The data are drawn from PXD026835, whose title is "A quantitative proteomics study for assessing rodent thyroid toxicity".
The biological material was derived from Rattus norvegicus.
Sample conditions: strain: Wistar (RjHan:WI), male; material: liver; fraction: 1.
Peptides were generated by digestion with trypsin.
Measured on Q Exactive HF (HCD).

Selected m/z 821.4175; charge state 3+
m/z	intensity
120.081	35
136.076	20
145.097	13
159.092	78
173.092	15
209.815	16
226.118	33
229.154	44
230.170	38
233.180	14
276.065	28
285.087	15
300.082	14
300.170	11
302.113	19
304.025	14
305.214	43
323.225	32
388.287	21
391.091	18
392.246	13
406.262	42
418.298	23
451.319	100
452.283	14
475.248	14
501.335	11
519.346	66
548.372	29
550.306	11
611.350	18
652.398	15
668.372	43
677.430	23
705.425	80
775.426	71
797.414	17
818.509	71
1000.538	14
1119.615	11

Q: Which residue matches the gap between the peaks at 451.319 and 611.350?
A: The match is cysteine (C) with carbamidomethylation: gap 160.031, residue mass 160.031.

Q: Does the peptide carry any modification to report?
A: Reportable modification: yes; a TMTpro tag on the N-terminus, carbamidomethylation on C7, carbamidomethylation on C14 and a TMTpro tag on K15.

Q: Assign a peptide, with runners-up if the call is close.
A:
  [TMTpro]-TLWLWDC[Carbamidomethyl]DVTAEGC[Carbamidomethyl]K[TMTpro] 0.99

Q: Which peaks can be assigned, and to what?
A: 451.319 = y(1); 611.350 = y(2); 668.372 = y(3); 797.414 = y(4); 406.262 = b(1); 519.346 = b(2); 705.425 = b(3); 818.509 = b(4); 1119.615 = b(6); 501.335 = b(2)-H2O; 677.430 = a(3); 145.097 = internal-TA-CO; 173.092 = internal-TA; 276.065 = internal-DC[Carbamidomethyl]; 300.170 = internal-LW; 302.113 = internal-WD; 391.091 = internal-DC[Carbamidomethyl]D; 159.092 = immonium W; 305.214 = intact tag